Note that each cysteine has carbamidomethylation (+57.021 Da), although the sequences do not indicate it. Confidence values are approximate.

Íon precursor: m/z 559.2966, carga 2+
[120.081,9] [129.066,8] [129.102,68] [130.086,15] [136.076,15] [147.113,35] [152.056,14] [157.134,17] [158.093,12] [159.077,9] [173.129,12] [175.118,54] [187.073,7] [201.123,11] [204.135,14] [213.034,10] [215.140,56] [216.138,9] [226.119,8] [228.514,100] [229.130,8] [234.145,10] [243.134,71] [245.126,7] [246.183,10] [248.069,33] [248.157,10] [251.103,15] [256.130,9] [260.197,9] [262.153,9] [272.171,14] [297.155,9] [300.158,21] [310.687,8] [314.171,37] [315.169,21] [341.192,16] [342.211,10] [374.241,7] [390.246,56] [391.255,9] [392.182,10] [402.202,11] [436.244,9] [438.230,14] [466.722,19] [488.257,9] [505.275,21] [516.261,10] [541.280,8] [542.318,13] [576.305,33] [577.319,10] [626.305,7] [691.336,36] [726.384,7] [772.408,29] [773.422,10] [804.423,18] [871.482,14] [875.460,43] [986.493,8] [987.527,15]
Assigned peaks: 147.113 -> y(1) +K, 390.246 -> y(3) +SR, 505.275 -> y(4) +N(deam), 576.305 -> y(5) +A, 691.336 -> y(6) +D, 804.423 -> y(7) +L, 875.460 -> y(8) +A, 438.230 -> y(8)^2+, 243.134 -> b(2) +LE, 314.171 -> b(3) +A, 129.102 -> y(1)-18, 130.086 -> y(1)-17, 986.493 -> y(9)-18, 215.140 -> a(2), 300.158 -> internal ALD
Peptide candidates: {"LEALDAN(deam)SRK": "99%"}
Modified residues: deamidation on N7
Elemental formula: C46H80N14O18
Backbone bonds with an ion: 7 of 9
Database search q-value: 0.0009
Neutral mass: 1116.579 Da
Order taken from the database: L1-E2, S8-R9

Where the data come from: Sampled organism(s): Homo sapiens. Enzyme: trypsin. The peptide ions were fragmented by HCD; the mass spectrometer was Orbitrap Exploris 480.